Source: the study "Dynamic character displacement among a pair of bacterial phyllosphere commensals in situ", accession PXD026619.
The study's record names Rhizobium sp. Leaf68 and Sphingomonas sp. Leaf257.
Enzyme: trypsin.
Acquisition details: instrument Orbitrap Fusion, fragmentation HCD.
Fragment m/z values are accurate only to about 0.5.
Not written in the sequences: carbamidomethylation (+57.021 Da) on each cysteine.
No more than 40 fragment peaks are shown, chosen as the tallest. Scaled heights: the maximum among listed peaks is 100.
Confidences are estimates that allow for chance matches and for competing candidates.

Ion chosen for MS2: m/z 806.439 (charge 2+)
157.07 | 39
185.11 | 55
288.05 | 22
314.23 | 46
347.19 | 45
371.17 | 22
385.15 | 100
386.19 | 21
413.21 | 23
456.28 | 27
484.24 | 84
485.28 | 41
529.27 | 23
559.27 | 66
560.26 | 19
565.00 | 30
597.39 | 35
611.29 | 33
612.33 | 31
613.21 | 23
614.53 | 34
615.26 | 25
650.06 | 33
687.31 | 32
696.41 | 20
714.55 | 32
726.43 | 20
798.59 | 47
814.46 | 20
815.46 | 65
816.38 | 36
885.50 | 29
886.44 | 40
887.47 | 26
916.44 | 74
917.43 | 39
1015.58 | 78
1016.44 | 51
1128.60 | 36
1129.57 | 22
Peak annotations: 347.19 y(3), 559.27 y(5), 687.31 y(6), 815.46 y(7), 916.44 y(8), 1015.58 y(9), 1128.60 y(10), 565.00 y(10)²⁺, 614.53 y(11)²⁺, 650.06 y(12)²⁺, 714.55 y(13)²⁺, 185.11 b(2), 314.23 b(3), 385.15 b(4), 484.24 b(5), 597.39 b(6), 696.41 b(7), 456.28 a(5), 157.07 a(2) or y(1)-H2O, 386.19 b(4) 13C, 560.26 y(5) 13C, 816.38 y(7) 13C, 917.43 y(8) 13C, 1016.44 y(9) 13C, 1129.57 y(10) 13C
ID: ALEAVIVTQKPDGDR
Probability: 0.99
Mods: none; Elemental formula: C69H118N20O24; Monoisotopic mass: 1610.8628 Da; Cleavages seen: 10 of 14; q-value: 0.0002; Neutral mass: 1610.863 Da